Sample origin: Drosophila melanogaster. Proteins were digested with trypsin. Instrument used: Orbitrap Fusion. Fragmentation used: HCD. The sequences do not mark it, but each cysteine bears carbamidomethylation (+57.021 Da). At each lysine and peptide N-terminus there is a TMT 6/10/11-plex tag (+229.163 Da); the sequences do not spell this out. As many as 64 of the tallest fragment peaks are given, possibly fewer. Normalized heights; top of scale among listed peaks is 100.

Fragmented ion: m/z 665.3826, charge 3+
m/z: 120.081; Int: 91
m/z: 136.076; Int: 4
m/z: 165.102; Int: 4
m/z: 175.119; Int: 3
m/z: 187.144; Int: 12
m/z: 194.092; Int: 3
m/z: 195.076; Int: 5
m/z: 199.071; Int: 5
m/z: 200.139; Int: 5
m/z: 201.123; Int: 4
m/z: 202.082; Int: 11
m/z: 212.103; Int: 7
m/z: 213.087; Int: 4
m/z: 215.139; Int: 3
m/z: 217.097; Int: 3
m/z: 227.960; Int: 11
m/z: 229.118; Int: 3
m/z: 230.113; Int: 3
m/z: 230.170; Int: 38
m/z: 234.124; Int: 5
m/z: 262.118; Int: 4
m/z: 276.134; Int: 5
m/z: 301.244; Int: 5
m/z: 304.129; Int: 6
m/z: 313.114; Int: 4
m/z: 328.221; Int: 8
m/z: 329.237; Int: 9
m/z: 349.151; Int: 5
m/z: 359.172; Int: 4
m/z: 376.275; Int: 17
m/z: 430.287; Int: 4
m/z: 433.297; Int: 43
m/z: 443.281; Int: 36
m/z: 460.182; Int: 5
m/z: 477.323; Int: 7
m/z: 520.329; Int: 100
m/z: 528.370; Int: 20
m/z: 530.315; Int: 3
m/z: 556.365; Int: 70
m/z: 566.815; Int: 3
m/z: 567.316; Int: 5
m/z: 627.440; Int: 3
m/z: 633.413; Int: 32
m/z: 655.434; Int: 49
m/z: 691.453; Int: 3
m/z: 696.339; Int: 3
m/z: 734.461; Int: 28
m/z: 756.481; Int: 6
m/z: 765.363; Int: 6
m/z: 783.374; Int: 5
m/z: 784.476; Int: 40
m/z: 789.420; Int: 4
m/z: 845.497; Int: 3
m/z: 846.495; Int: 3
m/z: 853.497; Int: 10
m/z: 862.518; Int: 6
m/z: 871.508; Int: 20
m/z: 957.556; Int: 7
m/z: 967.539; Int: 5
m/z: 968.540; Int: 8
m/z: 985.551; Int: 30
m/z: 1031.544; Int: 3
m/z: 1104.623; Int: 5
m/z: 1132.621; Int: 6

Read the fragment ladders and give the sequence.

Precursor: m/z 665.3826; charge: 3+; neutral mass: 1993.126 Da.

y series read C-terminus first; origin at water plus a proton (19.018):
y1 376.275: +357.257 = K(+229.16)
y2 433.297: +57.022 = G
y3 520.329: +87.032 = S
y4 633.413: +113.084 = L/I
y5 734.461: +101.048 = T
y6 862.518: +128.057 = Q
Delta (MH+ - last y): 1131.62 = residues not identified by this step

From a start of one proton (1.007), the b ions read from the N-terminal end:
b1 329.237: +328.230 = V with the terminal +229.16
b2 443.281: +114.044 = N
b3 556.365: +113.084 = L/I
b4 655.434: +99.069 = V
b5 784.476: +129.042 = E
b6 871.508: +87.032 = S
b7 985.551: +114.043 = N
b8 1132.621: +147.070 = F

The assignment is VNIVESNFQTISGK, and calculation gives its mass as 1993.125 Da. The steps do not tell L from I, so the letters chosen there are not shown by the ladders.

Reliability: very high, 99%
Identified fragments: 376.275 (y1 +K), 433.297 (y2 +G), 520.329 (y3 +S), 633.413 (y4 +I), 734.461 (y5 +T), 862.518 (y6 +Q), 329.237 (b1 +V), 443.281 (b2 +N), 556.365 (b3 +I), 655.434 (b4 +V), 784.476 (b5 +E), 871.508 (b6 +S), 985.551 (b7 +N), 1132.621 (b8 +F), 845.497 (y6-NH3), 853.497 (b6-H2O), 967.539 (b7-H2O), 301.244 (a1), 528.370 (a3), 627.440 (a4), 756.481 (a5), 957.556 (a7), 1104.623 (a8), 187.144 (int TI-CO), 201.123 (int IS), 202.082 (int SN), 212.103 (int QT-H2O), 215.139 (int TI), 229.118 (int VE), 230.113 (int QT), 234.124 (int NF-CO), 262.118 (int NF), 276.134 (int FQ), 349.151 (int SNF), 120.081 (imm(F)), 230.170 (intact tag)